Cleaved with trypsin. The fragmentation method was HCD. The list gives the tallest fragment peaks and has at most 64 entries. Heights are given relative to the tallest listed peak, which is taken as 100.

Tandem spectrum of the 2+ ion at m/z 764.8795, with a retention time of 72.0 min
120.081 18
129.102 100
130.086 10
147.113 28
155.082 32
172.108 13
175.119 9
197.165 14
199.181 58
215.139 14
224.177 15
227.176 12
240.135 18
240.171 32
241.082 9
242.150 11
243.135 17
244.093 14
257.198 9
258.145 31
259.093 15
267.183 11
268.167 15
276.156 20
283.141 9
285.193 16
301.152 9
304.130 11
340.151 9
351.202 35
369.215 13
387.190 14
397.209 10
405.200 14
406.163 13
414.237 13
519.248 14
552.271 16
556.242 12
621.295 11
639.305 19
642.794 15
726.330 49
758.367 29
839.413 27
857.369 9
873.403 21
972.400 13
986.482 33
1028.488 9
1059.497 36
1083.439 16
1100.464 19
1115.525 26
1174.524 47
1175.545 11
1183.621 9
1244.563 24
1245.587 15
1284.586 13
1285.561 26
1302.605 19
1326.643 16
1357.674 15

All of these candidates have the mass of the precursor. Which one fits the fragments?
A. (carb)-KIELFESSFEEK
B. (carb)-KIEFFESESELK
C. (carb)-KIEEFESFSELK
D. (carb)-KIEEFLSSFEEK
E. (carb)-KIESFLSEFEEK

Option D: (carb)-KIEEFLSSFEEK. Count the b and y ions that match: 12 for A, 7 for B, 9 for C, 14 for D and 11 for E.

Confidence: 99%
Peak labels:
- immonium F, 120.081
- y1-H2O, 129.102
- y1-NH3, 130.086
- y1, 147.113
- b1, 172.108
- a2, 257.198
- y2-H2O, 258.145
- b2-H2O, 267.183
- b2-NH3, 268.167
- y2, 276.156
- b2, 285.193
- y3-H2O, 387.190
- b3-NH3, 397.209
- y3, 405.200
- EEF internal, 406.163
- b3, 414.237
- IEEF internal, 519.248
- y4, 552.271
- y5-H2O, 621.295
- y5, 639.305
- y6, 726.330
- y7, 839.413
- y8, 986.482
- y9, 1115.525
- y10, 1244.563
- y11, 1357.674